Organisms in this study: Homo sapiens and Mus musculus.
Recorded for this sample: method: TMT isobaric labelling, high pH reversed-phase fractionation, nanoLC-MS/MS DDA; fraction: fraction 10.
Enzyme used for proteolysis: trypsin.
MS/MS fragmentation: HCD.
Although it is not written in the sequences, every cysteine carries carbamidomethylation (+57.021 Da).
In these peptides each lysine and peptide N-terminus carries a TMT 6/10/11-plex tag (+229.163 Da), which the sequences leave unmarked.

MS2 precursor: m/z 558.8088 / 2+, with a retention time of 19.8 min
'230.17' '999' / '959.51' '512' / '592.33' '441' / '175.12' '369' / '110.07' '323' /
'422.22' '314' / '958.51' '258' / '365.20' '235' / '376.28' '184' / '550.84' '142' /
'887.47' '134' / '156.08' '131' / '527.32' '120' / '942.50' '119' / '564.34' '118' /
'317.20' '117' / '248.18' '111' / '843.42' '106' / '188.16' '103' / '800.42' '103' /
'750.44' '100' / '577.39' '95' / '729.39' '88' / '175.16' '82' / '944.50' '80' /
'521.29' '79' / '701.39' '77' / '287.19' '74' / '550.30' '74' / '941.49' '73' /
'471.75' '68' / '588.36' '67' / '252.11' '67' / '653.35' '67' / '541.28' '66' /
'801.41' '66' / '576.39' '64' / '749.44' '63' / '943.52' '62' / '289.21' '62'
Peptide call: SFGAHNVR
Confidence: 99%
Alternatives: none in contention
Mods: only the fixed ones
Chemical formula: C46[13C]4H78N15[15N]O13
Calculated mass: 1115.6039 Da
Explained intensity: 57%
Bond coverage: 7 of 7
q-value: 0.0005
Marked peaks: 110.07 [immonium H] | 175.12 [y1] | 230.17 [whole tag] | 289.21 [a1] | 317.20 [b1] | 365.20 [b5++] | 422.22 [b6++] | 471.75 [b7++] | 521.29 [b3] | 550.30 [prec-NH3++] | 592.33 [b4] | 653.35 [y6] | 701.39 [a5] | 729.39 [b5] | 800.42 [y7] | 843.42 [b6] | 942.50 [b7]